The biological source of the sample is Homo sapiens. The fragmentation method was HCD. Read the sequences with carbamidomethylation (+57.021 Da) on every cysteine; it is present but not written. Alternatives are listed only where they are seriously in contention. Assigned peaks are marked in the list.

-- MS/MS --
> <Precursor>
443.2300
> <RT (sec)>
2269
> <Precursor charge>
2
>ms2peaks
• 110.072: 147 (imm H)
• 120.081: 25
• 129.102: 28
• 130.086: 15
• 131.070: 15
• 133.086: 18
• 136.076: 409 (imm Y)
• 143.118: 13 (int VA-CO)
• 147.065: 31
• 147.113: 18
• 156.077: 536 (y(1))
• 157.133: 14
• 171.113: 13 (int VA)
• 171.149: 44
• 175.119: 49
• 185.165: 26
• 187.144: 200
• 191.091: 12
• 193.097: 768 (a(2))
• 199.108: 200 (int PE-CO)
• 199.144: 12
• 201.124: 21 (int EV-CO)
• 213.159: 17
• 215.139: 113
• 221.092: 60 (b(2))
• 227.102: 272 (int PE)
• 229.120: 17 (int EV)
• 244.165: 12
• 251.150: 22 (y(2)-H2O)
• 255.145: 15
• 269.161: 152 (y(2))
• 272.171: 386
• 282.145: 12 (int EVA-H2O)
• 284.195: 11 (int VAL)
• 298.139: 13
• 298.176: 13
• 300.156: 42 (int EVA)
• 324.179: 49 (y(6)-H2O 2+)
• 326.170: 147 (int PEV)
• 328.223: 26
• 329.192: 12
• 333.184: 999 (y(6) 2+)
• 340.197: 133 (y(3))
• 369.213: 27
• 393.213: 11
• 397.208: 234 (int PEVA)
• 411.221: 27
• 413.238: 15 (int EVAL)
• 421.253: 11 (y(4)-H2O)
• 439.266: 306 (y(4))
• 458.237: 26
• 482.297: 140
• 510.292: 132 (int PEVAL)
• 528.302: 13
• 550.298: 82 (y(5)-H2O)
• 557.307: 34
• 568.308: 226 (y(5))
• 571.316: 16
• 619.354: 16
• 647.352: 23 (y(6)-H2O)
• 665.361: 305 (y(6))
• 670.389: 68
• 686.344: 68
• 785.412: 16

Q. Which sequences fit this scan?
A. GYPEVALH (0.90)

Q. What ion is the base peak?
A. m/z 333.184: y(6) 2+, the last 6 residues (PEVALH), charge 2+.

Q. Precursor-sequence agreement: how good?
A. The theoretical m/z is 443.2269, which gives an error of +7.0 ppm.